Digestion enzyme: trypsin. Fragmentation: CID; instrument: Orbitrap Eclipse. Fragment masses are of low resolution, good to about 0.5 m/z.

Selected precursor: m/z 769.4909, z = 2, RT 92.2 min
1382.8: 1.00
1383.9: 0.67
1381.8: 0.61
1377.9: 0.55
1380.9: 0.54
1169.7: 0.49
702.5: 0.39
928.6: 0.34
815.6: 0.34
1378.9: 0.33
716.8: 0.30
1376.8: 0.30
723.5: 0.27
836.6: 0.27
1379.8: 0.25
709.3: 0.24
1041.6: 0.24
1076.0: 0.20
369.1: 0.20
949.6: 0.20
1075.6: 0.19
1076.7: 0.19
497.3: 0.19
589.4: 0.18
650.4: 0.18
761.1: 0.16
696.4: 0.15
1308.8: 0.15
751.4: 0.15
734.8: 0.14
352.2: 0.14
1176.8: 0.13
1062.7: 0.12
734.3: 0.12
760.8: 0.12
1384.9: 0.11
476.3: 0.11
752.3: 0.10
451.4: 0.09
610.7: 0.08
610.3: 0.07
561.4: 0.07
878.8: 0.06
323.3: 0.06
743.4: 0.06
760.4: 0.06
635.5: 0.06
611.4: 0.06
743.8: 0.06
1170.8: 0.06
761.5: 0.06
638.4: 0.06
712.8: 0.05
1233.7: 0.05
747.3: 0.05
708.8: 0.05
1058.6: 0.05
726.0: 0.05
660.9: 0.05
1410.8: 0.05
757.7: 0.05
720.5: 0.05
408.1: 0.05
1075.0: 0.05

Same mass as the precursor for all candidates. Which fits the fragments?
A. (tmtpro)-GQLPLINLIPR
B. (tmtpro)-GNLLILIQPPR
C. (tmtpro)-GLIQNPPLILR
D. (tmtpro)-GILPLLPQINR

Best fit: B
Ion matches (b and y): 1 for A, 15 for B, 5 for C and 2 for D.

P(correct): 99%
Identified fragments:
369.1 → y3 +PPR
497.3 → y4 +Q
610.3 → y5 +I
723.5 → y6 +L
836.6 → y7 +I
949.6 → y8 +L
1062.7 → y9 +L
1176.8 → y10 +N
476.3 → b2 +(tmtpro)-GN
589.4 → b3 +L
702.5 → b4 +L
815.6 → b5 +I
928.6 → b6 +L
1041.6 → b7 +I
1169.7 → b8 +Q
352.2 → y3-NH3
561.4 → a3
760.8 → p-H2O++
1170.8 → b8 isotope